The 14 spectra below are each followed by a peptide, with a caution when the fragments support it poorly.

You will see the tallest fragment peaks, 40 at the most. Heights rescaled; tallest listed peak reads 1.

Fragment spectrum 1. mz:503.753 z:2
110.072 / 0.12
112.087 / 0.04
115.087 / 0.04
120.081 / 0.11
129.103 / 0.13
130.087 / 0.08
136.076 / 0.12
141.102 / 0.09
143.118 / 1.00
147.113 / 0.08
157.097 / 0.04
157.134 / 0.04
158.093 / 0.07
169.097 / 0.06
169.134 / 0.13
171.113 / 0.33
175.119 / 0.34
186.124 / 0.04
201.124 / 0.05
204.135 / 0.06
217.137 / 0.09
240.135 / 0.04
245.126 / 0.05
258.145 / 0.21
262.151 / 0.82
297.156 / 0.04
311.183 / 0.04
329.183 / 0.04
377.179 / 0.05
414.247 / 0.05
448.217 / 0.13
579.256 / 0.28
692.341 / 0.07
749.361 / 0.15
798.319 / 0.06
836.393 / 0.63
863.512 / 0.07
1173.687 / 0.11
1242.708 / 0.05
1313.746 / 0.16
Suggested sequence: AVSGLMADSR, probability 0.99
Marked peaks: 112.087 = imm R-NH3 | 143.118 = a2 | 158.093 = y1-NH3 | 171.113 = b2 | 175.119 = y1 | 240.135 = b3-H2O | 245.126 = y2-NH3 | 258.145 = b3 | 262.151 = y2 | 297.156 = b4-H2O | 377.179 = y3 | 448.217 = y4 | 579.256 = y5 | 692.341 = y6 | 749.361 = y7 | 836.393 = y8

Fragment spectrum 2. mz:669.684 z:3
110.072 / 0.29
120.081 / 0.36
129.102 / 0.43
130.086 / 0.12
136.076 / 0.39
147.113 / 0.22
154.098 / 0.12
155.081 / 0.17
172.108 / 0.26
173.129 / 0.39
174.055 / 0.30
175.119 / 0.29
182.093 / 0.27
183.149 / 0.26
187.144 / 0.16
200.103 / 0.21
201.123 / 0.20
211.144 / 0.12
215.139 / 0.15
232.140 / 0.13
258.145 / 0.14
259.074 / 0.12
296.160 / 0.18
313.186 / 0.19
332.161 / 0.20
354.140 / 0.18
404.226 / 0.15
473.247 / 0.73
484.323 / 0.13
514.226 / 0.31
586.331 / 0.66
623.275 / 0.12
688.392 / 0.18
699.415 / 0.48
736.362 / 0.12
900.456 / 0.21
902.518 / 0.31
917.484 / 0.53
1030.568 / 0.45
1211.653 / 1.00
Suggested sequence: VYKDEN[Deamidated]GSPITLEVAIEK isolated at M+1, probability 0.60
Marked peaks: 129.102 = y1-H2O | 130.086 = y1-NH3 | 136.076 = imm Y | 147.113 = y1 | 258.145 = y2-H2O | 688.392 = y6 | 902.518 = y8

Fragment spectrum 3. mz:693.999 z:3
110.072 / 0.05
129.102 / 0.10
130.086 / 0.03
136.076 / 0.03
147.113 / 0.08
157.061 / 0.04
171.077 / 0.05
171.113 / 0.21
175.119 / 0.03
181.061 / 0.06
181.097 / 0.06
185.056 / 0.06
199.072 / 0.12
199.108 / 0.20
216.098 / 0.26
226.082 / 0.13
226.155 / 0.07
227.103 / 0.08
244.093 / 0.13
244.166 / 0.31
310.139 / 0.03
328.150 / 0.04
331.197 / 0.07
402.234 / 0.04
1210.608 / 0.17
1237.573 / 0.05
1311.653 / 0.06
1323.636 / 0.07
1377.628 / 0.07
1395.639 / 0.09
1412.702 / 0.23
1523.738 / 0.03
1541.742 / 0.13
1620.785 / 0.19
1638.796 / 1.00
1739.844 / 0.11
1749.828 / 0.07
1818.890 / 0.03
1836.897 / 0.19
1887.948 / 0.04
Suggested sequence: NEPTPETTPERPAEEASPK, probability 0.99
Marked peaks: 129.102 = y1-H2O | 130.086 = y1-NH3 | 147.113 = y1 | 171.113 = PT-CO internal | 181.097 = PT-H2O internal | 199.108 = PT internal | 216.098 = a2 | 226.082 = b2-H2O | 226.155 = y2-H2O | 227.103 = EP internal | 244.093 = b2 | 244.166 = y2 | 310.139 = EPT-H2O internal | 328.150 = EPT internal | 331.197 = y3 | 402.234 = y4 | 1210.608 = y11 | 1311.653 = y12 | 1412.702 = y13 | 1523.738 = y14-H2O | 1541.742 = y14 | 1620.785 = y15-H2O | 1638.796 = y15 | 1739.844 = y16 | 1818.890 = y17-H2O | 1836.897 = y17

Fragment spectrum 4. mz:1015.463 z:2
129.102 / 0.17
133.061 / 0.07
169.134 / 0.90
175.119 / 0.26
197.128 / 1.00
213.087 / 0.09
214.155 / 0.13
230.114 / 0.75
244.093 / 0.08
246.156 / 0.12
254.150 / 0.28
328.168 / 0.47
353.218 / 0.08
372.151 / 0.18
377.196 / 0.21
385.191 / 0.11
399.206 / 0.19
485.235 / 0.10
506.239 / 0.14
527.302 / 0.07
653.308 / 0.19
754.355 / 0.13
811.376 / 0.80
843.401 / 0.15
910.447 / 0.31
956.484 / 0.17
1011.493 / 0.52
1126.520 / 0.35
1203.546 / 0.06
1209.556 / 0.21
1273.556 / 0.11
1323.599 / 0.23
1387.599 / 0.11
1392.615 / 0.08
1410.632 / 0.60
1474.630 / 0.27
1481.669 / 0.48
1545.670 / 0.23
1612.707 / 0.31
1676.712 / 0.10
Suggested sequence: GVPVMASNM[Oxidation]DTVGTFEMAR isolated at M+1, probability 0.99
Marked peaks: 129.102 = a2 | 169.134 = VP-CO internal | 175.119 = y1 | 197.128 = VP internal | 246.156 = y2 | 254.150 = b3 | 328.168 = PVM internal | 353.218 = b4 | 377.196 = y3 | 399.206 = PVMA internal | 506.239 = y4 | 653.308 = y5 | 754.355 = y6 | 811.376 = y7 | 910.447 = y8 | 1011.493 = y9 | 1126.520 = y10 | 1209.556 = y11-CH4SO | 1273.556 = y11 | 1323.599 = y12-CH4SO | 1387.599 = y12 | 1410.632 = y13-CH4SO | 1474.630 = y13 | 1481.669 = y14-CH4SO | 1545.670 = y14 | 1612.707 = y15-CH4SO | 1676.712 = y15

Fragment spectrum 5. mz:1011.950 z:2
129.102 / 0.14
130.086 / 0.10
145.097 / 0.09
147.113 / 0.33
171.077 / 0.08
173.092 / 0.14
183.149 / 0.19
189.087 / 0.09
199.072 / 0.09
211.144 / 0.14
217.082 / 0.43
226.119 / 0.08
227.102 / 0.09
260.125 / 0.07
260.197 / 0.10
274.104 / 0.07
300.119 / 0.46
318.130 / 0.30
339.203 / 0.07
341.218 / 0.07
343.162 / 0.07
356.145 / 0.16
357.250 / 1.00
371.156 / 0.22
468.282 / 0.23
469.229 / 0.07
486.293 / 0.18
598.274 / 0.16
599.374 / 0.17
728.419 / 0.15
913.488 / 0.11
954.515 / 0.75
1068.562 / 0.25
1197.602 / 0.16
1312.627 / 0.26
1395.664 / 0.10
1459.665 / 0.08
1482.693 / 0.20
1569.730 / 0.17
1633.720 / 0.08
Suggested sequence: TDTASSM[Oxidation]DENPEELEPIK isolated at M+1, probability 0.99
Marked peaks: 129.102 = y1-H2O | 130.086 = y1-NH3 | 145.097 = TA-CO internal | 147.113 = y1 | 173.092 = TA internal | 183.149 = PI-CO internal | 189.087 = a2 | 199.072 = b2-H2O | 211.144 = PI internal | 217.082 = b2 | 227.102 = PE internal | 260.125 = TAS internal | 260.197 = y2 | 300.119 = b3-H2O | 318.130 = b3 | 356.145 = PEE internal | 357.250 = y3 | 371.156 = b4-H2O | 468.282 = y4-H2O | 469.229 = PEEL internal | 486.293 = y4 | 598.274 = PEELE internal | 599.374 = y5 | 728.419 = y6 | 954.515 = y8 | 1068.562 = y9 | 1197.602 = y10 | 1312.627 = y11 | 1395.664 = y12-CH4SO | 1459.665 = y12 | 1482.693 = y13-CH4SO | 1569.730 = y14-CH4SO | 1633.720 = y14

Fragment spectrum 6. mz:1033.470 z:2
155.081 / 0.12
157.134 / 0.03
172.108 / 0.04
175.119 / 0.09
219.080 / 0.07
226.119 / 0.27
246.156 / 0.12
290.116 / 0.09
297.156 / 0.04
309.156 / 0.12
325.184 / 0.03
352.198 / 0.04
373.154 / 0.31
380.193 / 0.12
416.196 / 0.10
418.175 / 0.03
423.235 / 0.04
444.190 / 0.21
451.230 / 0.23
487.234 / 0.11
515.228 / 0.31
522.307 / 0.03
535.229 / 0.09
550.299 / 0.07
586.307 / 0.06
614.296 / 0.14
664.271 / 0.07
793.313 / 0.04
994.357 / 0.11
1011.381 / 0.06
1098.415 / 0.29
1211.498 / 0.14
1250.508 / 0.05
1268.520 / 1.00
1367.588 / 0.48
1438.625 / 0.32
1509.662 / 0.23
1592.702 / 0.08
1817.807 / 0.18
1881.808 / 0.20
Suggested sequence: LAPGAM[Oxidation]AAVGLSW[Dioxidation]EEC[Carbamidomethyl]EAR, probability 0.70 / LAP[Oxidation]GAMAAVGLSW[Dioxidation]EEC[Carbamidomethyl]EAR, probability 0.20
Marked peaks (top candidate): 155.081 = PG internal | 157.134 = a2 | 175.119 = y1 | 219.080 = AM[Oxidation] internal | 226.119 = APG internal | 246.156 = y2 | 290.116 = AM[Oxidation]A internal | 297.156 = APGA internal | 373.154 = PGAM[Oxidation] internal | 444.190 = PGAM[Oxidation]A internal | 515.228 = PGAM[Oxidation]AA internal | 535.229 = y4 | 664.271 = y5 | 793.313 = y6 | 994.357 = y7-NH3 | 1011.381 = y7 | 1098.415 = y8 | 1211.498 = y9 | 1250.508 = y10-H2O | 1268.520 = y10 | 1367.588 = y11 | 1438.625 = y12 | 1509.662 = y13 | 1592.702 = y14-CH4SO | 1817.807 = y17-CH4SO | 1881.808 = y17

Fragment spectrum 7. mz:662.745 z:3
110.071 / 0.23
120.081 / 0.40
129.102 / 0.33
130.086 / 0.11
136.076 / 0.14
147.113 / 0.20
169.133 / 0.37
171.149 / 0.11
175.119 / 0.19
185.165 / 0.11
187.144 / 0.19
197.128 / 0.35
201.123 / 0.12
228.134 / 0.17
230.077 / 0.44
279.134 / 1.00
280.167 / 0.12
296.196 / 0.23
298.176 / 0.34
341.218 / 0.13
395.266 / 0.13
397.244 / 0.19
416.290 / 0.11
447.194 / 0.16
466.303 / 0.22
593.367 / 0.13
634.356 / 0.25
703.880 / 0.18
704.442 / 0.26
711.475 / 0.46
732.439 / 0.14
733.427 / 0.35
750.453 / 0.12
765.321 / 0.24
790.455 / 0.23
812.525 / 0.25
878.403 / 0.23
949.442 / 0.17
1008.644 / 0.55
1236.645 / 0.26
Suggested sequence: QPKPTVVVQPVTPVVVAVK isolated at M+1, probability 0.90
Marked peaks: 129.102 = y1-H2O | 130.086 = y1-NH3 | 147.113 = y1 | 280.167 = PTV-H2O internal | 296.196 = PVV internal | 298.176 = PTV internal | 395.266 = PVVV internal | 397.244 = PTVV internal | 416.290 = y4 | 466.303 = PVVVA internal | 593.367 = PVTPVV internal | 634.356 = b6-NH3 | 711.475 = y7 | 732.439 = b7-H2O | 733.427 = b7-NH3 | 750.453 = b7 | 812.525 = y8 | 1008.644 = y10

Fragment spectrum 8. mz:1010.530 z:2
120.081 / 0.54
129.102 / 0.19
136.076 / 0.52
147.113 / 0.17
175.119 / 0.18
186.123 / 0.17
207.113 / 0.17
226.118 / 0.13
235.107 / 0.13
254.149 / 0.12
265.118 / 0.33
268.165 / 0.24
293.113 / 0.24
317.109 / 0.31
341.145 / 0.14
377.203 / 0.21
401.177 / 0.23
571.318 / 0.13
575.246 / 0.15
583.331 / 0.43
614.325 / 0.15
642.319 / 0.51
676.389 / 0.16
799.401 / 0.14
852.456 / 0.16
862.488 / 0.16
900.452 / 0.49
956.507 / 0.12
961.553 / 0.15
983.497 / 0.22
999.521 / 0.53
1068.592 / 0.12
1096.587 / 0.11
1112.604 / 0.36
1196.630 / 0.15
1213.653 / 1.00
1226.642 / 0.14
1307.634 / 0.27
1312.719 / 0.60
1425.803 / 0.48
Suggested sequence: AYDGSVLVTLVTTDVAHTR isolated at M+2, probability 0.99
Marked peaks: 136.076 = imm Y | 175.119 = y1 | 207.113 = a2 | 235.107 = b2 | 575.246 = b6-H2O | 583.331 = y5 | 799.401 = y7 | 900.452 = y8 | 999.521 = y9 | 1112.604 = y10 | 1196.630 = y11-NH3 | 1213.653 = y11 | 1312.719 = y12 | 1425.803 = y13

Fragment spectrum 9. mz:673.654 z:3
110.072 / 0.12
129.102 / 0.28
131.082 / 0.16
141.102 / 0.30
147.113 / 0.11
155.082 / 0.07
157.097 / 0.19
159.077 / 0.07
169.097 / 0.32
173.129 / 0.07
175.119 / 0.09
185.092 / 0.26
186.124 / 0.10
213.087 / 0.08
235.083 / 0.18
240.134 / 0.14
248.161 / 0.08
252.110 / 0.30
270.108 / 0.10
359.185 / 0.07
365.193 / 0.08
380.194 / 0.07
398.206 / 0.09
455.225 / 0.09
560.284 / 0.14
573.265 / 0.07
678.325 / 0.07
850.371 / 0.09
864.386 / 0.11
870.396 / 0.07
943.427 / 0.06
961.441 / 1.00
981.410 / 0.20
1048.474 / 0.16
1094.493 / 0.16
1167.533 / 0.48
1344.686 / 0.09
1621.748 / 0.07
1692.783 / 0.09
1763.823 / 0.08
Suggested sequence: SAPAAGPDGKPAEYEW[Oxidation]QTK, probability 0.70
Marked peaks: 129.102 = y1-H2O | 131.082 = a2 | 147.113 = y1 | 159.077 = b2 | 240.134 = APA internal | 248.161 = y2 | 270.108 = GPD internal | 380.194 = b5-H2O | 398.206 = b5 | 455.225 = b6 | 560.284 = y4-H2O | 870.396 = y6 | 1167.533 = y9 | 1621.748 = y14 | 1692.783 = y15 | 1763.823 = y16

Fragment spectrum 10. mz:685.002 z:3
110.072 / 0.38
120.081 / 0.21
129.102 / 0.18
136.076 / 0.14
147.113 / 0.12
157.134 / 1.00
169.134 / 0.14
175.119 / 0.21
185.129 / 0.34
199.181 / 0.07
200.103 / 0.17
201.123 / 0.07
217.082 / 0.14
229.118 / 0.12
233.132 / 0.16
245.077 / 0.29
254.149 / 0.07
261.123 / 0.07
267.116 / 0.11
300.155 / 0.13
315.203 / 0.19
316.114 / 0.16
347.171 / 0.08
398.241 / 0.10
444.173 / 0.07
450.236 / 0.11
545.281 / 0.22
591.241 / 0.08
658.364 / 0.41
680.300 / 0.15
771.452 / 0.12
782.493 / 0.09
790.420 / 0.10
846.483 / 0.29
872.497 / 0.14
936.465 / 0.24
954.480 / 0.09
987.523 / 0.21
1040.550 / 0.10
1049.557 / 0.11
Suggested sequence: ALDEAQFLIEDKPST[Phospho]PAK, probability 0.75 / ALDEAQFLIEDKPS[Phospho]TPAK, probability 0.10
Marked peaks (top candidate): 120.081 = imm F | 129.102 = y1-H2O | 147.113 = y1 | 157.134 = a2 | 185.129 = b2 | 201.123 = y2-NH3 | 300.155 = b3 | 315.203 = y3 | 316.114 = DEA internal | 347.171 = AQF internal | 398.241 = y4-H3PO4 | 444.173 = DEAQ internal | 680.300 = y6

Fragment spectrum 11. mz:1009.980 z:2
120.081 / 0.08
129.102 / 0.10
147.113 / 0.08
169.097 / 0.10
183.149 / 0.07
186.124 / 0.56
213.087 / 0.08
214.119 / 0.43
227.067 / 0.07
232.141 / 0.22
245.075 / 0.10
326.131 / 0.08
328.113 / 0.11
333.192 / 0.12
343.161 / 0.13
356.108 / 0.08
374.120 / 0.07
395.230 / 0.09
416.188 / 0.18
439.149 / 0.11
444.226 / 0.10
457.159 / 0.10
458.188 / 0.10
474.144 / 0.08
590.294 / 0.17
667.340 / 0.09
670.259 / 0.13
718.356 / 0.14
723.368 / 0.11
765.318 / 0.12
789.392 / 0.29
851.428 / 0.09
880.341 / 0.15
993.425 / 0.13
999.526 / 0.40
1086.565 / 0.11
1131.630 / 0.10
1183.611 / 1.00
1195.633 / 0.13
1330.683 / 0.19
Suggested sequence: NVEDETFPSPIAQEQWK isolated at M+1, probability 0.99
Marked peaks: 120.081 = imm F | 129.102 = y1-H2O | 147.113 = y1 | 186.124 = a2 | 214.119 = b2 | 227.067 = ED-H2O internal | 245.075 = ED internal | 326.131 = b3-NH3 | 333.192 = y2 | 343.161 = b3 | 356.108 = EDE-H2O internal | 374.120 = EDE internal | 395.230 = PSPI internal | 444.226 = y3-NH3 | 458.188 = b4 | 590.294 = y4 | 667.340 = PIAQEQ internal | 718.356 = y5 | 789.392 = y6 | 999.526 = y8 | 1086.565 = y9 | 1183.611 = y10 | 1330.683 = y11

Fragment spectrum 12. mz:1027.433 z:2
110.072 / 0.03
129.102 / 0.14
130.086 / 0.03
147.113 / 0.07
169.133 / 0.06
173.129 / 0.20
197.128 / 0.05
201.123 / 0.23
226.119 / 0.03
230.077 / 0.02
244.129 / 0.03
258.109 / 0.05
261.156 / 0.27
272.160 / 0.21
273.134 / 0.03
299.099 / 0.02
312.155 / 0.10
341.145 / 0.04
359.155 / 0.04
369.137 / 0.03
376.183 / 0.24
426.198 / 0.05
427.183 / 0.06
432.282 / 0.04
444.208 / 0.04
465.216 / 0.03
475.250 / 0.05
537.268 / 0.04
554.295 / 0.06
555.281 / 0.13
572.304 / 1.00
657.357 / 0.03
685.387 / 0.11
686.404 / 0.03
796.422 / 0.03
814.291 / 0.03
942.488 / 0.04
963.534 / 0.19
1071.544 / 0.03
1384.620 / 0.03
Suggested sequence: SLAADNS[Phospho]DEEEQLPVDNK, probability 0.95
Marked peaks: 129.102 = y1-H2O | 130.086 = y1-NH3 | 147.113 = y1 | 169.133 = PV-CO internal | 173.129 = a2 | 197.128 = PV internal | 201.123 = b2 | 230.077 = DN internal | 244.129 = y2-NH3 | 258.109 = EQ internal | 261.156 = y2 | 272.160 = b3 | 312.155 = PVD internal | 359.155 = y3-NH3 | 376.183 = y3 | 426.198 = PVDN internal | 475.250 = y4 | 554.295 = y5-H2O | 555.281 = y5-NH3 | 572.304 = y5 | 685.387 = y6 | 796.422 = y7-NH3 | 942.488 = y8 | 1384.620 = y12-H3PO4

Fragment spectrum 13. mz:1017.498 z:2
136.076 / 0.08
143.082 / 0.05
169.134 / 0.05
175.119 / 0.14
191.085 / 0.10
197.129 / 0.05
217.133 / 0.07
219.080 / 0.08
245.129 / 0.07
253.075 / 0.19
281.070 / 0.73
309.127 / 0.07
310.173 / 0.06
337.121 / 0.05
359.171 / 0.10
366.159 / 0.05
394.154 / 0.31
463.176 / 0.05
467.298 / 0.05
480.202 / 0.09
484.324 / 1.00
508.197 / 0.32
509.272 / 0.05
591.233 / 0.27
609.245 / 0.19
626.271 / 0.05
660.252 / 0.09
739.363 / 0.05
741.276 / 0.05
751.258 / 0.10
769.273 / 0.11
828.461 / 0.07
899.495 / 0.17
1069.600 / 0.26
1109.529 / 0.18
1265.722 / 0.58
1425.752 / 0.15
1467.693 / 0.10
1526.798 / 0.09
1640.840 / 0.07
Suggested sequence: C[Pyro-carbamidomethyl]HLNTC[Carbamidomethyl]PVGIATQDPVLR, probability 0.75
Marked peaks: 169.134 = PV-CO internal | 175.119 = y1 | 197.129 = PV internal | 253.075 = a2 | 281.070 = b2 | 366.159 = a3 | 394.154 = b3 | 467.298 = y4-NH3 | 480.202 = a4 | 484.324 = y4 | 508.197 = b4 | 591.233 = b5-H2O | 609.245 = b5 | 741.276 = a6 | 751.258 = b6-H2O | 769.273 = b6 | 828.461 = y7 | 899.495 = y8 | 1069.600 = y10 | 1265.722 = y12 | 1425.752 = y13 | 1526.798 = y14 | 1640.840 = y15

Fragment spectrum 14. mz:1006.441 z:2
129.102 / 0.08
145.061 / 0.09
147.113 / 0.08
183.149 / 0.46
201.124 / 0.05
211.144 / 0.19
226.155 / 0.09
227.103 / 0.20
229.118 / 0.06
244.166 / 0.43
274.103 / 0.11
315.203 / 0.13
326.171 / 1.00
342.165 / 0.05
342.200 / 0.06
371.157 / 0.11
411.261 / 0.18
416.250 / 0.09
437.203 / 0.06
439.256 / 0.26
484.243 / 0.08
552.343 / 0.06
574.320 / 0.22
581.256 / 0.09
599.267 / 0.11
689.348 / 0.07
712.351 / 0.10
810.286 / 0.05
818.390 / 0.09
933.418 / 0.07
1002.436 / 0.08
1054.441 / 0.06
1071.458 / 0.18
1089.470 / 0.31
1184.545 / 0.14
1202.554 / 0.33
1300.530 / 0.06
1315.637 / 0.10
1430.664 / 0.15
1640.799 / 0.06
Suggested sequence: SGEPIDILSS[Phospho]DEDGTTAPK, probability 0.75 / SGEPIDILS[Phospho]SDEDGTTAPK, probability 0.25
Marked peaks (top candidate): 129.102 = y1-H2O | 145.061 = b2 | 147.113 = y1 | 183.149 = PI-CO internal | 201.124 = LS internal | 211.144 = PI internal | 226.155 = y2-H2O | 227.103 = EP internal | 229.118 = ID internal | 244.166 = y2 | 274.103 = b3 | 315.203 = y3 | 326.171 = PID internal | 342.200 = IDI internal | 371.157 = b4 | 416.250 = y4 | 439.256 = PIDI internal | 484.243 = b5 | 552.343 = PIDIL internal | 574.320 = y6 | 581.256 = b6-H2O | 599.267 = b6 | 689.348 = y7 | 712.351 = b7 | 818.390 = y8 | 933.418 = y9 | 1002.436 = y10-H3PO4 | 1089.470 = y11-H3PO4 | 1202.554 = y12-H3PO4 | 1300.530 = y12 | 1315.637 = y13-H3PO4 | 1430.664 = y14-H3PO4 | 1640.799 = y16-H3PO4

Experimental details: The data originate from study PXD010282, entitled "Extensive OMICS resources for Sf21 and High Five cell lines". The study covers Spodoptera frugiperda and Trichoplusia ni. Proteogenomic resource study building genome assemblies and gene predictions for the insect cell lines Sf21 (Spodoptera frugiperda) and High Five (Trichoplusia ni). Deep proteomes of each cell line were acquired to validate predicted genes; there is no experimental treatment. Proteins were proteolysed with trypsin. Peaks come from MaxQuant's processed lists, in which most multiply charged fragments are given as 1+.